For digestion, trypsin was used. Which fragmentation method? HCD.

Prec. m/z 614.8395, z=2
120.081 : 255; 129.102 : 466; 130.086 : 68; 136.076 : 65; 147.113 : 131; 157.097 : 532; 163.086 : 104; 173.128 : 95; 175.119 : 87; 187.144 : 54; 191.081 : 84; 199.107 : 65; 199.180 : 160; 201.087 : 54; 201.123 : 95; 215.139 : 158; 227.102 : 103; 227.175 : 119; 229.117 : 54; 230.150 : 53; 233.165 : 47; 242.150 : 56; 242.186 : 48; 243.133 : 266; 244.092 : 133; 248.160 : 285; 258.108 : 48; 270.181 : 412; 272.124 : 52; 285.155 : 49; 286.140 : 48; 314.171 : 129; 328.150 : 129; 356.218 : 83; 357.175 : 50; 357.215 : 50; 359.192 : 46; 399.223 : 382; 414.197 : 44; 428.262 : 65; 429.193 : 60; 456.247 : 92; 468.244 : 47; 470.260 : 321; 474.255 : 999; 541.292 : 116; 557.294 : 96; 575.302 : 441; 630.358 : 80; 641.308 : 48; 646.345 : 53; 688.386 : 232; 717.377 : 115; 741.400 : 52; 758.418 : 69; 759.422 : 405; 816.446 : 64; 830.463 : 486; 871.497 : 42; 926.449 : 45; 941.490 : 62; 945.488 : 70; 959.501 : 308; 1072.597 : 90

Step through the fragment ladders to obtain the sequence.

Precursor m/z 614.8395 at 2+ works out to 1227.664 Da neutral mass.

We read the y series from the C-terminus, starting from water plus a proton (19.018):
y1 147.113: +128.095 = K
y2 248.160: +101.047 = T
y4 474.255: +226.095 = tentatively E + P, order unknown
y5 575.302: +101.047 = T
y6 688.386: +113.084 = L/I
y7 759.422: +71.036 = A
y8 830.463: +71.041 = A
y9 959.501: +129.038 = E
Between the last y ion and the whole peptide (MH+): 269.17 = tentatively L/I + R, order unknown

b series, read from the N-terminus, beginning at a proton (1.007):
b? 157.097: +156.090 = tentatively R, or G + V, order unknown
b? 270.181: +113.084 = L/I
b? 399.223: +129.042 = E
b? 470.260: +71.037 = A
b? 541.292: +71.032 = A

The steps fix {156.090}LEAALT{226.095}TK, where a mass stands for residues that they leave open. I and L are not distinguished.

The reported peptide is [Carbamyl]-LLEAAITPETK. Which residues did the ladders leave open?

Gap 156.090 -> [Carbamyl]-L (156.090)
Gap 226.095 -> PE (226.095)
Calculated mass 1227.671 Da; observed 1227.664 Da.

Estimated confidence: confident, 99%
Interpreted peaks:
y4	474.26
b1	157.10
y8	830.46
a1	129.10
y5	575.30
b2	270.18
y7	759.42
b3	399.22
b4	470.26
y9	959.50
y2	248.16
int(LE)	243.13
y6	688.39
int(IT)	215.14
y1	147.11
int(TPE)	328.15
int(LEA)	314.17
b5	541.29
int(PE)	227.10
y5-H2O	557.29
y4-H2O	456.25
y1-NH3	130.09
int(TP)	199.11
y9-H2O	941.49
int(EA)	201.09
int(IT-CO)	187.14
y2-H2O	230.15
int(EAA)	272.12
int(AAIT)	357.22
a2	242.19
y3-H2O	359.19